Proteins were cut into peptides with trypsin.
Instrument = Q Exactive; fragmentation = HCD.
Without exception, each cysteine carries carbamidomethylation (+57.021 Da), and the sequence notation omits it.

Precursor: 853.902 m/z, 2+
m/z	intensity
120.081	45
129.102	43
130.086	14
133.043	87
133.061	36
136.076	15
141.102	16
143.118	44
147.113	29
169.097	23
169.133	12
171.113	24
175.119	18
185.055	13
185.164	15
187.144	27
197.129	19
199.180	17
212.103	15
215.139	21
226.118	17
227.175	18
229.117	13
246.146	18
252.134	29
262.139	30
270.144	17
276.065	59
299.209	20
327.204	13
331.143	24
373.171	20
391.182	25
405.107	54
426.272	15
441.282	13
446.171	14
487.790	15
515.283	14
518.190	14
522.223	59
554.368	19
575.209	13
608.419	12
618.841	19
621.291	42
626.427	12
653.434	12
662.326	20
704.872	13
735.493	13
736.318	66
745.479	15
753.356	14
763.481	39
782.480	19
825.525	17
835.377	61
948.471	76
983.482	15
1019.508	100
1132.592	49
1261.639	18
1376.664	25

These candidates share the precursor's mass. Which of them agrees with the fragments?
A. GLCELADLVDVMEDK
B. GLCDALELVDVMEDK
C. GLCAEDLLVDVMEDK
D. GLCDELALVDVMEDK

Candidate D.

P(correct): 99%
Peak identities:
129.102 y1-H2O
130.086 y1-NH3
133.043 C(cam) immonium
143.118 a2
147.113 y1
171.113 b2
262.139 y2
276.065 CD internal
331.143 b3
373.171 y3-H2O
391.182 y3
405.107 CDE internal
446.171 b4
518.190 LCDE internal
522.223 y4
575.209 b5
621.291 y5
736.318 y6
948.471 y8
1019.508 y9
1132.592 y10
1261.639 y11
1376.664 y12